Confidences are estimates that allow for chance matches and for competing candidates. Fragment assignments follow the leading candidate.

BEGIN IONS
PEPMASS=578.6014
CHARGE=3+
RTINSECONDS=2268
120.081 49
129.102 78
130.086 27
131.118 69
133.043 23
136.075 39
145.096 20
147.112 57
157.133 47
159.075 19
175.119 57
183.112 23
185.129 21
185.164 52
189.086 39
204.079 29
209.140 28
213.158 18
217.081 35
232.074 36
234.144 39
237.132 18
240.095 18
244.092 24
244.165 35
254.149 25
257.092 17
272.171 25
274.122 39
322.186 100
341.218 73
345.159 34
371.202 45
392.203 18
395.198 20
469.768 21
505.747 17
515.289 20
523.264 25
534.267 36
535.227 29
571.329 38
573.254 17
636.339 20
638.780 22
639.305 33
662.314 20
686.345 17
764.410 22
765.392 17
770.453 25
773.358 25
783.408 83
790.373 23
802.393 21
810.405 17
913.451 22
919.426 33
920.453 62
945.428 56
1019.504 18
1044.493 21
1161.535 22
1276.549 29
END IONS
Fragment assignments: 147.112 [y1] | 234.144 [y2] | 371.202 [y3] | 534.267 [y4] | 790.373 [y6] | 919.426 [y7] | 1161.535 [y10] | 1276.549 [y11] | 638.780 [y11++] | 274.122 [b2] | 345.159 [b3] | 129.102 [y1-H2O] | 130.086 [y1-NH3] | 773.358 [y6-NH3] | 133.043 [immonium C(cam)] | 136.075 [immonium Y]
Interpretation: LC(cam)ALDGGQEQQYHSK, probability 0.99
Mods: carbamidomethylation on C2
Elemental formula: C72H112N22O26S
Calculated mass: 1732.7839 Da
Precursor error: -0.9 ppm
Share of listed intensity explained: 27%
Cleavages seen: 10 of 14
From protein: Calcium-dependent secretion activator 2 (Cadps2, Q8BYR5)
Organism: Mus musculus
Precursor neutral mass: 1732.782 Da
Order not shown by the fragments: L1-C2, G6-Q8

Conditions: The biological material was derived from Mus musculus. Digestion was done with trypsin. MS/MS on Q Exactive Plus, fragmentation by HCD.